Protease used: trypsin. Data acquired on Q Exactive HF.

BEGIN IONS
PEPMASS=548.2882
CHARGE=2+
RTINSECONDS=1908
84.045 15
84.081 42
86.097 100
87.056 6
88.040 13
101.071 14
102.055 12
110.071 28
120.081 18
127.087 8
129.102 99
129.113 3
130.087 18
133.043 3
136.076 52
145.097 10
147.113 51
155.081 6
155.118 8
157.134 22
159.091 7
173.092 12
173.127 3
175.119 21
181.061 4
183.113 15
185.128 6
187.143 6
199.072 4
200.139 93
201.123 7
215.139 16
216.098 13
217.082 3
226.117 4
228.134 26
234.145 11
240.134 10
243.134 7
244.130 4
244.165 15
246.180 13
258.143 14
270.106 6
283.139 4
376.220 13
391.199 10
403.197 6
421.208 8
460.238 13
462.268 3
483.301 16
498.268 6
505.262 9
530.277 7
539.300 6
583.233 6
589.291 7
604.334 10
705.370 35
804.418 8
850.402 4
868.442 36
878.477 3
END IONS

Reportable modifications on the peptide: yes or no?
None.

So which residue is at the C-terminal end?
K = lysine.

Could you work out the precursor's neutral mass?
1094.562 Da; that is (m/z − 1.00728) times 2.

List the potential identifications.
NLYTVETQK
Est. probability: 0.99
Runners-up: -

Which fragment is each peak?
m/z 147.113: y1
m/z 376.220: y3
m/z 505.262: y4
m/z 604.334: y5
m/z 705.370: y6
m/z 868.442: y7
m/z 228.134: b2
m/z 391.199: b3
m/z 129.102: y1-H2O
m/z 130.087: y1-NH3
m/z 258.143: y2-NH3
m/z 244.130: y4-H2O^2
m/z 87.056: a1
m/z 200.139: a2
m/z 173.127: int TV-CO
m/z 183.113: int TV-H2O
m/z 201.123: int TV
m/z 84.045: Imm-E-H2O
m/z 84.081: Imm-K-NH3
m/z 86.097: Imm-L/I
m/z 101.071: Imm-Q
m/z 102.055: Imm-E
m/z 136.076: Imm-Y

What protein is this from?
Uncharacterized protein (107980454, A0A7M7QVB9), residues 596 to 604.